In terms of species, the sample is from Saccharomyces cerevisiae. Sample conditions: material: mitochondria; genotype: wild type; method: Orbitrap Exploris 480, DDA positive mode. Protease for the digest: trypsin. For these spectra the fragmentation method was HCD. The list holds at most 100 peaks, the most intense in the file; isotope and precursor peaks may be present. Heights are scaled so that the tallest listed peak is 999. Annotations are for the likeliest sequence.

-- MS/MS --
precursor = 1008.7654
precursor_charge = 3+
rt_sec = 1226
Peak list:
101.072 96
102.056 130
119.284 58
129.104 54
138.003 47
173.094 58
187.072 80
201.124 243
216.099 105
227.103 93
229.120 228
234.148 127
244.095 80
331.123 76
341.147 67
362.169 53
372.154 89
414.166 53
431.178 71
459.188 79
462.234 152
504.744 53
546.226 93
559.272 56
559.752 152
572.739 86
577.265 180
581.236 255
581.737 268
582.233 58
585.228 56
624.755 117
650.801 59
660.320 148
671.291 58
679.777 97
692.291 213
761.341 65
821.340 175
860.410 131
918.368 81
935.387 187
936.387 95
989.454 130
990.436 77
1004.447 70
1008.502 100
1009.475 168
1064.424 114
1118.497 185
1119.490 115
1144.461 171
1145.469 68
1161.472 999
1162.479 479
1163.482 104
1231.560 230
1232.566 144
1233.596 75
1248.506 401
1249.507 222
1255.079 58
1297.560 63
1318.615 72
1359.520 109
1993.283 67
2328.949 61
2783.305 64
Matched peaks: 101.072 = imm(Q), 102.056 = imm(E), 129.104 = y1-H2O, 173.094 = internal TA, 187.072 = internal GE, 201.124 = a2, 216.099 = internal QS, 227.103 = internal PE, 229.120 = b2, 234.148 = y2, 244.095 = internal EN, 341.147 = internal PEN, 372.154 = internal GGEQ, 431.178 = b4, 459.188 = y8-H2O²⁺, 462.234 = y4, 559.272 = b5, 559.752 = b10²⁺, 572.739 = y10-NH3²⁺, 577.265 = y5, 581.236 = y10²⁺, 581.737 = y10²⁺+i, 582.233 = y10²⁺+2i, 624.755 = y11²⁺, 650.801 = b12-H2O²⁺, 660.320 = b6, 679.777 = y12-H2O²⁺, 692.291 = y6, 821.340 = y7, 860.410 = b8, 918.368 = y8-NH3, 935.387 = y8, 936.387 = y8+i, 989.454 = b9, 1064.424 = y9, 1118.497 = b10, 1144.461 = y10-NH3, 1145.469 = y10-NH3+i, 1161.472 = y10, 1162.479 = y10+i, 1163.482 = y10+2i, 1231.560 = b11, 1232.566 = b11+i, 1248.506 = y11, 1249.507 = y11+i, 1297.560 = y24²⁺, 1318.615 = b12, 1359.520 = y12-NH3
Shortlist:
  VESDKTAEEELSSGGEQSPENEDDNNSK | very high, 99%
PTMs: none; Mass error: +4.8 ppm; Share of listed intensity explained: 84%; Backbone bonds with an ion: 18 of 27; Protein: Mitochondrial intermembrane space import and assembly protein 40 (MIA40, P36046); Protein's organism: Saccharomyces cerevisiae; Observed mass: 3023.274 Da; Order not shown by the fragments: V1-E2, S3-D4, A7-E8, S13-Q17, S27-K28